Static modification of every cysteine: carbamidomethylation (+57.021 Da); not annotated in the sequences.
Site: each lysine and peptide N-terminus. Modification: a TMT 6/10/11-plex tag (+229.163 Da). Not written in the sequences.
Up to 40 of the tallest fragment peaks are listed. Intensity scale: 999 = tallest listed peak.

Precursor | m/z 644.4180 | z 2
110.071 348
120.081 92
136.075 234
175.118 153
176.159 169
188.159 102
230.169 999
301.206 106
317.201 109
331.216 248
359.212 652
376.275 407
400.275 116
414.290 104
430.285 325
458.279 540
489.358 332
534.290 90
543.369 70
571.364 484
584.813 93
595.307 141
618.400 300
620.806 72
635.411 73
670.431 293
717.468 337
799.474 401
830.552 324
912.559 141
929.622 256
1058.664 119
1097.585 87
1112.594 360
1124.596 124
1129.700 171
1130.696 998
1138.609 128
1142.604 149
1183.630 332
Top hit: EVIVELK (toss-up, 50%); else EVLVEIK (toss-up, 50%)
Measured neutral mass: 1286.821 Da
Assignments for the first candidate: 230.169 cleaved tag, 331.216 a_1, 359.212 b_1, 376.275 y_1, 430.285 a_2, 458.279 b_2, 489.358 y_2, 543.369 a_3, 571.364 b_3, 618.400 y_3, 635.411 precursor-H2O^2, 670.431 b_4, 717.468 y_4, 799.474 b_5, 830.552 y_5, 912.559 b_6, 929.622 y_6

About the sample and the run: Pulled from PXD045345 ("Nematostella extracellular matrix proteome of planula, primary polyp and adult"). The biological source of the sample is Nematostella vectensis. The sample: material: decellularized mesoglea (extracellular matrix). Cleaved with trypsin. Source instrument: Q Exactive.